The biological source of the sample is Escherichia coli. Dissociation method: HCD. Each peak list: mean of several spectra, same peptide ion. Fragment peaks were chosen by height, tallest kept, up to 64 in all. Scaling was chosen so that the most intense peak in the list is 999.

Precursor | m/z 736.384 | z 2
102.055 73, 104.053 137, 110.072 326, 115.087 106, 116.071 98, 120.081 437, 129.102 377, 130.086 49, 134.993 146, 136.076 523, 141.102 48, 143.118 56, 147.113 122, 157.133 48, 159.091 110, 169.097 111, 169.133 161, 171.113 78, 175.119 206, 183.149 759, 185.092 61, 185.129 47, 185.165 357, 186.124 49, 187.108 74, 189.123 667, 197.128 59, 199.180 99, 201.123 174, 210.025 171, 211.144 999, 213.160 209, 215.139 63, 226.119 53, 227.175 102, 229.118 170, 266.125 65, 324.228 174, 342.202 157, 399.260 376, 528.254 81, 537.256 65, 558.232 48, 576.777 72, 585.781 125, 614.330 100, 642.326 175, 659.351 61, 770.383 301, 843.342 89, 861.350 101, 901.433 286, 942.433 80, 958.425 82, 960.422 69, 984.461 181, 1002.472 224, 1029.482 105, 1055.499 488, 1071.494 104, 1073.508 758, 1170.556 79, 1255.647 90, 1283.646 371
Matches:
  LVEYHQMTAPLIG [almost certain, 99%]
Explained intensity: 72%
Bonds covered: 8 of 12
From protein: Adenylate kinase (adk, P69441)
Protein positions: 168-180
Protein's organism: Escherichia coli
Fragment matches: y2 (189.123); y4 (399.260); b2 (213.160); b3 (342.202); b5 (642.326); b6 (770.383); b8 (1002.472); b9 (1073.508); b9^2 (537.256); b10 (1170.556); b10^2 (585.781); b11 (1283.646); y2-18 (171.113); b8-18 (984.461); b9-18 (1055.499); b9-18^2 (528.254); b10-18^2 (576.777); a2 (185.165); a5 (614.330); a11 (1255.647); int AP-28 (141.102); int AP (169.097); int PL-28 (183.149); int LI-28 (199.180); int VE-28 (201.123); int PL (211.144); int LI (227.175); int VE (229.118); int HQ (266.125); int PLI (324.228); int EYHQ (558.232); imm(E) (102.055); imm(M) (104.053); imm(H) (110.072); imm(Y) (136.076)